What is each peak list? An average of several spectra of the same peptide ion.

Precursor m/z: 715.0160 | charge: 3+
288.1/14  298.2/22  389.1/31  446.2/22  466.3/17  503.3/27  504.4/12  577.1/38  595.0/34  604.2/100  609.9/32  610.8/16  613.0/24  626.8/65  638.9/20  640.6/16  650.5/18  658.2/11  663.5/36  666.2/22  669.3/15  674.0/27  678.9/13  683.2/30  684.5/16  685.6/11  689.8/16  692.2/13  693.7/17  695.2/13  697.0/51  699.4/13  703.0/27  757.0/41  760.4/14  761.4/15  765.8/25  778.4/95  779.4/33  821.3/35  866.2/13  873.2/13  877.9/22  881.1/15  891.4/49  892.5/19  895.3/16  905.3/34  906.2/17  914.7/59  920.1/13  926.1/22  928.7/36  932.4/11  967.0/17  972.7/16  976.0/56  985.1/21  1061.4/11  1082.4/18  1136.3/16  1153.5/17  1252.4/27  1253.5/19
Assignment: EGEPAEAEIGVAVIDC[Carbamidomethyl]GGTLR
Assignment confidence: confident, 99%
Runners-up: none found
Mods: carbamidomethylation on C16 | Bond coverage: 13 of 20 | Protein match: PTS system glucitol/sorbitol-specific EIIB component (srlE, P56580) | Organism: Escherichia coli | Order not shown by the fragments: E1-E3, A5-E6, A7-V11
Annotated peaks:
288.1/14(y2 or a3)  298.2/22(unassigned)  389.1/31(y3)  446.2/22(y4)  466.3/17(unassigned)  503.3/27(y5)  504.4/12(unassigned)  577.1/38(b12^2)  595.0/34(unassigned)  604.2/100(unassigned)  609.9/32(unassigned)  610.8/16(unassigned)  613.0/24(b6)  626.8/65(b13^2)  638.9/20(unassigned)  640.6/16(unassigned)  650.5/18(unassigned)  658.2/11(unassigned)  663.5/36(y6)  666.2/22(b7-H2O or y13^2)  669.3/15(unassigned)  674.0/27(unassigned)  678.9/13(unassigned)  683.2/30(b14^2)  684.5/16(unassigned)  685.6/11(unassigned)  689.8/16(unassigned)  692.2/13(unassigned)  693.7/17(unassigned)  695.2/13(unassigned)  697.0/51(unassigned)  699.4/13(unassigned)  703.0/27(unassigned)  757.0/41(unassigned)  760.4/14(unassigned)  761.4/15(unassigned)  765.8/25(y15^2)  778.4/95(y7)  779.4/33(y7 iso1)  821.3/35(b16^2)  866.2/13(y17^2)  873.2/13(unassigned)  877.9/22(b18^2)  881.1/15(unassigned)  891.4/49(y8)  892.5/19(y8 iso1)  895.3/16(unassigned)  905.3/34(unassigned)  906.2/17(unassigned)  914.7/59(y18^2)  920.1/13(unassigned)  926.1/22(unassigned)  928.7/36(b19^2)  932.4/11(unassigned)  967.0/17(unassigned)  972.7/16(unassigned)  976.0/56(b20-H2O^2)  985.1/21(b20^2)  1061.4/11(y10)  1082.4/18(b11)  1136.3/16(unassigned)  1153.5/17(b12)  1252.4/27(b13)  1253.5/19(b13 iso1)

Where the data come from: The material is from Escherichia coli. Ions fragmented via CID. Fragments were measured at unit resolution, so match them within 0.5 m/z.